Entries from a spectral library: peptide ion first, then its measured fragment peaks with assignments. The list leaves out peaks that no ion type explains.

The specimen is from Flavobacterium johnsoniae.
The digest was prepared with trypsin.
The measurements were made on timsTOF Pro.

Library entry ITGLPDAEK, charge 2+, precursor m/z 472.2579
    347.191 [27] y3
    559.270 [100] y5
    729.388 [40] y7
    813.393 [30] y8-NH3
    830.430 [73] y8
ID confidence: very high

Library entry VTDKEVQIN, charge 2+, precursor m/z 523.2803
    246.142 [19] y2
    345.176 [7] internal TDK
    357.212 [11] internal KEV
    374.202 [9] y3
    555.274 [24] b5-H2O
    573.291 [52] b5
    644.356 [10] a6
    654.339 [8] b6-H2O
    672.352 [68] b6
    782.397 [18] b7-H2O
    800.419 [100] b7
    828.425 [8] y7-NH3
    845.439 [13] y7
    846.445 [14] y7 M+1
    895.484 [11] b8-H2O
    913.500 [21] b8
    946.480 [57] y8
ID confidence: very high